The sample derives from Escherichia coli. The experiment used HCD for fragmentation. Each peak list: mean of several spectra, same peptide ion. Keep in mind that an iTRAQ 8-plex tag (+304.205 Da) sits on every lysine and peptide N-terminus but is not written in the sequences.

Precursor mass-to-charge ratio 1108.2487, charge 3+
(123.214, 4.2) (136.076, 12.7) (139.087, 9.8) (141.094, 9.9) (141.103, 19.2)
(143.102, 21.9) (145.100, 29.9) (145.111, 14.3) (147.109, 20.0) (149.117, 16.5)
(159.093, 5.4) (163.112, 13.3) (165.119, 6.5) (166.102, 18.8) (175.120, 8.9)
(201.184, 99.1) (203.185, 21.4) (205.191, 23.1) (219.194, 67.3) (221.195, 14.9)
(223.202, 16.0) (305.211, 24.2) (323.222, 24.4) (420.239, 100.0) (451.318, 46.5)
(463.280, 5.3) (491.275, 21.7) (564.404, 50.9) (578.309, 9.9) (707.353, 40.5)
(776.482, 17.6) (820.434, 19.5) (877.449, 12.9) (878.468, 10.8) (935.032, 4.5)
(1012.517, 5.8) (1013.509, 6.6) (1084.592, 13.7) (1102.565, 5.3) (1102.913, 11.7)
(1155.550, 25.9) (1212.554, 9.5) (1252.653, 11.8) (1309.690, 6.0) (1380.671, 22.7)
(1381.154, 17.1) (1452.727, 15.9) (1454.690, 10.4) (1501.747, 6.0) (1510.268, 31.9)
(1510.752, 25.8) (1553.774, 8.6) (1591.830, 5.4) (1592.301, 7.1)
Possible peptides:
  DASELGYDGIEIWGGRPHAFAPDLK	secure
Mods: only the fixed ones; Formula: C137[13C]14H228N38[15N]2O44; Bond coverage: 14 of 24; Source protein: Fructoselysine 3-epimerase (frlC, P45541)
Peak assignments:
(123.214, 4.2)[none] (136.076, 12.7)[imm. Y] (139.087, 9.8)[none] (141.094, 9.9)[none] (141.103, 19.2)[none]
(143.102, 21.9)[none] (145.100, 29.9)[none] (145.111, 14.3)[none] (147.109, 20.0)[none] (149.117, 16.5)[none]
(159.093, 5.4)[imm. W] (163.112, 13.3)[none] (165.119, 6.5)[none] (166.102, 18.8)[none] (175.120, 8.9)[none]
(201.184, 99.1)[none] (203.185, 21.4)[none] (205.191, 23.1)[none] (219.194, 67.3)[none] (221.195, 14.9)[none]
(223.202, 16.0)[none] (305.211, 24.2)[cleaved tag] (323.222, 24.4)[none] (420.239, 100.0)[b1] (451.318, 46.5)[y1]
(463.280, 5.3)[a2] (491.275, 21.7)[b2] (564.404, 50.9)[y2] (578.309, 9.9)[b3] (707.353, 40.5)[b4]
(776.482, 17.6)[y4] (820.434, 19.5)[b5] (877.449, 12.9)[b6] (878.468, 10.8)[y13++] (935.032, 4.5)[y14++]
(1012.517, 5.8)[b16++] (1013.509, 6.6)[none] (1084.592, 13.7)[y17++] (1102.565, 5.3)[p-NH3+++] (1102.913, 11.7)[p-NH3+++ iso1]
(1155.550, 25.9)[b8] (1212.554, 9.5)[b9] (1252.653, 11.8)[none] (1309.690, 6.0)[none] (1380.671, 22.7)[none]
(1381.154, 17.1)[none] (1452.727, 15.9)[none] (1454.690, 10.4)[b11] (1501.747, 6.0)[none] (1510.268, 31.9)[none]
(1510.752, 25.8)[none] (1553.774, 8.6)[none] (1591.830, 5.4)[none] (1592.301, 7.1)[none]